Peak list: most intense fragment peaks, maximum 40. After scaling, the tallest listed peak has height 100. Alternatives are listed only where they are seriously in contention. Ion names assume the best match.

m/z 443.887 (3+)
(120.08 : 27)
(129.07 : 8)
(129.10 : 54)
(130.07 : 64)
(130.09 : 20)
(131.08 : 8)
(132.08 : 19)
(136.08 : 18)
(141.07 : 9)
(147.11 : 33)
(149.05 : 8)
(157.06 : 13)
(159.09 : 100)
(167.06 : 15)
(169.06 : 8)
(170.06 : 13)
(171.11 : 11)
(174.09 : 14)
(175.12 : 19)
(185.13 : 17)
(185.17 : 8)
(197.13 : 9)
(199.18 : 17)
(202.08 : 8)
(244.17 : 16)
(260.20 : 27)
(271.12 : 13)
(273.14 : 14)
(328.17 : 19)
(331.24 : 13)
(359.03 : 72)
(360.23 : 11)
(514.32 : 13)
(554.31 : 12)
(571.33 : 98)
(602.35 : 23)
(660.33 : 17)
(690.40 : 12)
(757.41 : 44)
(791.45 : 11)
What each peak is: y1-H2O = 129.10 | y1-NH3 = 130.09 | y1 = 147.11 | imm(W) = 159.09 | a2 = 174.09 | b2 = 202.08 | y2 = 244.17 | internal GNR = 328.17 | y4 = 514.32 | y5-NH3 = 554.31 | y5 = 571.33 | y6 = 757.41
Sequence: NSANWWGNRPK
Confidence in the match: 99%
Modified residues: none
Formula: C59H84N20O16
Explained intensity: 46%
Backbone bonds with an ion: 6 of 10
Termini: one end was not made by the enzyme
Residues whose order the peaks leave open: N1-S2, A3-W5, N8-R9

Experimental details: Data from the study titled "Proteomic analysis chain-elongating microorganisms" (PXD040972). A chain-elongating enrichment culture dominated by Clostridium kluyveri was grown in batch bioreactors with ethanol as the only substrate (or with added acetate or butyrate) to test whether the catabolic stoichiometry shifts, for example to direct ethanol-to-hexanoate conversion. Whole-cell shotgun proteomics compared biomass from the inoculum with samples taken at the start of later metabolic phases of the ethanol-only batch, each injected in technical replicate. Sample details: organism: Clostridium kluyveri-dominated enrichment culture; material: cell pellet; medium: mineral medium. Protease: trypsin. Note that the data were acquired on Q Exactive with HCD fragmentation.